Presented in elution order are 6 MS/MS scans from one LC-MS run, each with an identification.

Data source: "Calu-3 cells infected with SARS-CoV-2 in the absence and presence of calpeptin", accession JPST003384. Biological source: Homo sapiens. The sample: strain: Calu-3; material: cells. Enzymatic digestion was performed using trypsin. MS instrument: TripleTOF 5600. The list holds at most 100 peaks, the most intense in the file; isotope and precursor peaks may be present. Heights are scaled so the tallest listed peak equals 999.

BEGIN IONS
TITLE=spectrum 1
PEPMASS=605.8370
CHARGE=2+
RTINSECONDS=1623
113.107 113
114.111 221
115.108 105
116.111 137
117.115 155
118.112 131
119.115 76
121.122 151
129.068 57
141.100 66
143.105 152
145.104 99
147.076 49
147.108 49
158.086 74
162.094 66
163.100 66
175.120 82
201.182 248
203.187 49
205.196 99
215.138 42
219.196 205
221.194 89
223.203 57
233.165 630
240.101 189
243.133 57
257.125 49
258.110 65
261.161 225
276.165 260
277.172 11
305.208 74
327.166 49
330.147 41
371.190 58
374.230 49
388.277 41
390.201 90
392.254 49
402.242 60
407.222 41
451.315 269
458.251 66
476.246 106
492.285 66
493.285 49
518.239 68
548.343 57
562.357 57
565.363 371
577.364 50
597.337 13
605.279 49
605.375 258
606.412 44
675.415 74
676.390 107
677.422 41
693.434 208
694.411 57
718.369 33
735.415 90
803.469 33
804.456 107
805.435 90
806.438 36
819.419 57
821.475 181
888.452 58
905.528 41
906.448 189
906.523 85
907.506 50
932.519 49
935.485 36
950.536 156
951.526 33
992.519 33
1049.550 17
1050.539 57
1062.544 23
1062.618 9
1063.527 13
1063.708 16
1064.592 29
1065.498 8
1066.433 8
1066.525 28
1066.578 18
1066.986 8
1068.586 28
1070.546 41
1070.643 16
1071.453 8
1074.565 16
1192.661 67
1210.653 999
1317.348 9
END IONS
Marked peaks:
1210.653,parent
276.165,y2
114.111,tag reporter
117.115,tag reporter
121.122,tag reporter
116.111,tag reporter
118.112,tag reporter
113.107,tag reporter
476.246,y4
115.108,tag reporter
735.415,b4
175.120,y1
119.115,tag reporter
819.419,y7
907.506,a6
935.485,b6
718.369,y6
Assignment: [iTRAQ8plex]-STLEAETR (probable)
Formula: C43[13C]7H87N14[15N]O19
Monoisotopic mass: 1209.6508 Da
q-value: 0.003

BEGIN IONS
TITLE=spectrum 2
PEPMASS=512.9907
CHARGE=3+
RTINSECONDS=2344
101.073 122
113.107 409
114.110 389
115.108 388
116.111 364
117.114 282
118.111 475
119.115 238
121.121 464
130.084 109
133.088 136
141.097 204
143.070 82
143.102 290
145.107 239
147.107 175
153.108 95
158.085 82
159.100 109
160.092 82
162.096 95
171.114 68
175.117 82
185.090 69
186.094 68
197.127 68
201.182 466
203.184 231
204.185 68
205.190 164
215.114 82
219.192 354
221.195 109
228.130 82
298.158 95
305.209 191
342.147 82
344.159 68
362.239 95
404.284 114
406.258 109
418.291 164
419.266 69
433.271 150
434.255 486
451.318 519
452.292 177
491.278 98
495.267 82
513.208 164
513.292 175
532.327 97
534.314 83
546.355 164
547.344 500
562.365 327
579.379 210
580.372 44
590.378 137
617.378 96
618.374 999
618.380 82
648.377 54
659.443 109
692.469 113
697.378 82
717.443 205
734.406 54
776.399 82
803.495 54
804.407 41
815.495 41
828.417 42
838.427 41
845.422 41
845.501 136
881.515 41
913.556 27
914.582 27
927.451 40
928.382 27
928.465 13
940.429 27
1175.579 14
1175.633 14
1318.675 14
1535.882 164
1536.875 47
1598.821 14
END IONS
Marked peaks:
618.374,b3
451.318,y1
547.344,b2
434.255,b1
118.111,tag reporter
121.121,tag reporter
113.107,tag reporter
114.110,tag reporter
115.108,tag reporter
116.111,tag reporter
117.114,tag reporter
119.115,tag reporter
579.379,y2
717.443,b4
590.378,a3
845.501,b5
692.469,y3
406.258,a1
803.495,y4-NH3
Assignment: [iTRAQ8plex]-ELAVQIQK[iTRAQ8plex] (secure)
Formula: C55[13C]14H121N17[15N]2O19
Monoisotopic mass: 1535.9497 Da
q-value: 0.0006

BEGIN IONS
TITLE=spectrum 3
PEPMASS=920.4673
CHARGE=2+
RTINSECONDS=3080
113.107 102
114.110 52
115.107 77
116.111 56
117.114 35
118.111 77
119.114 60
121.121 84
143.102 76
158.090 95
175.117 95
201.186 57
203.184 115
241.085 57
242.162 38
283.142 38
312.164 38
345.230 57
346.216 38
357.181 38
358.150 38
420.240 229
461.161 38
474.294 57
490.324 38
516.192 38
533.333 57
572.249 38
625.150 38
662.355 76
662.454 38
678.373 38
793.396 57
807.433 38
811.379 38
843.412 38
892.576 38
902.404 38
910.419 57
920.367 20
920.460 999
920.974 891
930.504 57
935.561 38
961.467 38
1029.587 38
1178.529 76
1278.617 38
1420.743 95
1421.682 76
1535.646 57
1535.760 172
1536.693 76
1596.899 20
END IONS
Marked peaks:
420.240,b1
113.107,tag reporter
158.090,y1-NH3
175.117,y1
121.121,tag reporter
118.111,tag reporter
115.107,tag reporter
662.355,b3
119.114,tag reporter
345.230,y3
533.333,b2
910.419,b5
930.504,y8
116.111,tag reporter
114.110,tag reporter
357.181,internal-QEV
811.379,b4
1029.587,y9
117.114,tag reporter
Assignment: [iTRAQ8plex]-DLEC[Methylthio]VTNLQEVAR (secure)
Formula: C69[13C]7H130N21[15N]O26S2
Monoisotopic mass: 1838.9173 Da
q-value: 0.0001

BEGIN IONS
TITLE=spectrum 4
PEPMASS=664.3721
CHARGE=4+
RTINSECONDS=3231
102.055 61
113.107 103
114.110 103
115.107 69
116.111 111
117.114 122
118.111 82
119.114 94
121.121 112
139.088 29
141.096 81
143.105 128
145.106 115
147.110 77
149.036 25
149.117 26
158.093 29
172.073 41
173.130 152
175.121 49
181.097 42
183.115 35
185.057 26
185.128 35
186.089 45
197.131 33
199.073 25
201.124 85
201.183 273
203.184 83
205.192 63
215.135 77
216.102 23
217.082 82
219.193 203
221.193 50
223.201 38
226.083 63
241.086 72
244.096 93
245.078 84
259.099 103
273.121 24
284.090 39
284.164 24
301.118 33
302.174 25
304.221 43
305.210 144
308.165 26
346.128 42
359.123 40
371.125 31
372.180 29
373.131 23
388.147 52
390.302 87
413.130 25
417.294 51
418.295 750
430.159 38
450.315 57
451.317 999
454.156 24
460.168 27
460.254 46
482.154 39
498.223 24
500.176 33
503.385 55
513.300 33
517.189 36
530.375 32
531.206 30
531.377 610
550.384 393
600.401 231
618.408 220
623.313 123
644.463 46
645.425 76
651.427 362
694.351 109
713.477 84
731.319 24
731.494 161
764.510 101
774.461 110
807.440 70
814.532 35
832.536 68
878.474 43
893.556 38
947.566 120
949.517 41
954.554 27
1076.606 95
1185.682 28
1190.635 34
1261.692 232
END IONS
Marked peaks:
451.317,y1
418.295,b1
531.377,b2
550.384,y2
651.427,y3
1261.692,b9
600.401,b3-H2O
618.408,b3
731.494,b4
305.210,tag ion
117.114,tag reporter
947.566,b6
121.121,tag reporter
116.111,tag reporter
113.107,tag reporter
114.110,tag reporter
764.510,y4
1076.606,b7
119.114,tag reporter
390.302,a1
201.124,internal-IS
713.477,b4-H2O
217.082,internal-TD
118.111,tag reporter
115.107,tag reporter
832.536,b5
102.055,immonium E
503.385,a2
893.556,y5
185.128,internal-AL
814.532,b5-H2O
1190.635,b8
373.131,internal-NEE
Assignment: [iTRAQ8plex]-LISLTDENALSGNEELTVK[iTRAQ8plex] (secure)
Formula: C101[13C]14H196N28[15N]2O40
Monoisotopic mass: 2653.4635 Da
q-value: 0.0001

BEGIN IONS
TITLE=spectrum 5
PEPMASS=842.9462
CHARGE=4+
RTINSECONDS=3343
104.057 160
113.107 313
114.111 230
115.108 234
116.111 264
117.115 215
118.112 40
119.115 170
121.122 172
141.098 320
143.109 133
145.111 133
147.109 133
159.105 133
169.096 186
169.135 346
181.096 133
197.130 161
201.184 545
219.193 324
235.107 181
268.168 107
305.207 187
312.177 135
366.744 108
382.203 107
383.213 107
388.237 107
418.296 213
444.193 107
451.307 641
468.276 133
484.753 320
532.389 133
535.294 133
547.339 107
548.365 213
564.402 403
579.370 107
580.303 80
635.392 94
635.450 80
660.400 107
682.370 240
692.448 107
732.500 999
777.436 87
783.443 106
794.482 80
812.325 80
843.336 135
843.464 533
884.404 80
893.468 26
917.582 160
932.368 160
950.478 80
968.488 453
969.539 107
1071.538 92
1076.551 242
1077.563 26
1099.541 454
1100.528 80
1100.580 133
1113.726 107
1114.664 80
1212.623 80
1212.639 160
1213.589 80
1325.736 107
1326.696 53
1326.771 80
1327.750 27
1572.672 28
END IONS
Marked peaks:
732.500,y4
1099.541,b7
968.488,b6
564.402,y2
113.107,tag reporter
116.111,tag reporter
682.370,b3
115.108,tag reporter
114.111,tag reporter
117.115,tag reporter
121.122,tag reporter
119.115,tag reporter
917.582,y6
535.294,b2
366.744,y4++
444.193,internal-PTMN
1071.538,a7
635.450,y3
950.478,b6-H2O
1212.623,b8
118.112,tag reporter
893.468,b5-H2O
Assignment: [iTRAQ8plex]-TEFTQGMILPTMNGESVDPVGQPALK[iTRAQ8plex] (probable)
Formula: C134[13C]14H242N36[15N]2O46S2
Monoisotopic mass: 3367.7617 Da
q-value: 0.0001

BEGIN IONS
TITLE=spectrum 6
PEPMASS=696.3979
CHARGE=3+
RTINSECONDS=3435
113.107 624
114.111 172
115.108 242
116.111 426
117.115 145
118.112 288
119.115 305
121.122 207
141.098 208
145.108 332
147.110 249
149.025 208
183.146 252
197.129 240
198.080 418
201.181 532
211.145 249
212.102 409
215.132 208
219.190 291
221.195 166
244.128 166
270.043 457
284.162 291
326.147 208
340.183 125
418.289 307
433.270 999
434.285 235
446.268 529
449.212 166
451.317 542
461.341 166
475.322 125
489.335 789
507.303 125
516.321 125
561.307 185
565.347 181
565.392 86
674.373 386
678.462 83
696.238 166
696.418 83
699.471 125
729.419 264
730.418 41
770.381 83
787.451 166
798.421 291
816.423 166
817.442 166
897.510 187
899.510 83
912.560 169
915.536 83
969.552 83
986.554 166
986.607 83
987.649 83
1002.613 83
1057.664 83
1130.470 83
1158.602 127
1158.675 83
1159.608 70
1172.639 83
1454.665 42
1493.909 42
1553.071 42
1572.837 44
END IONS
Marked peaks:
433.270,b1
113.107,tag reporter
446.268,y4
116.111,tag reporter
674.373,y6
119.115,tag reporter
798.421,b6-H2O
118.112,tag reporter
729.419,b5
115.108,tag reporter
121.122,tag reporter
897.510,y8-H2O
561.307,y5
114.111,tag reporter
244.128,internal-TAA
787.451,y7
986.554,y9
117.115,tag reporter
915.536,y8
969.552,y9-NH3
1172.639,b10
730.418,b5 isotope
Assignment: [iTRAQ8plex]-QPGAASLTAAQLLDTLGR (probable)
Formula: C83[13C]7H155N26[15N]O29
Monoisotopic mass: 2086.1689 Da
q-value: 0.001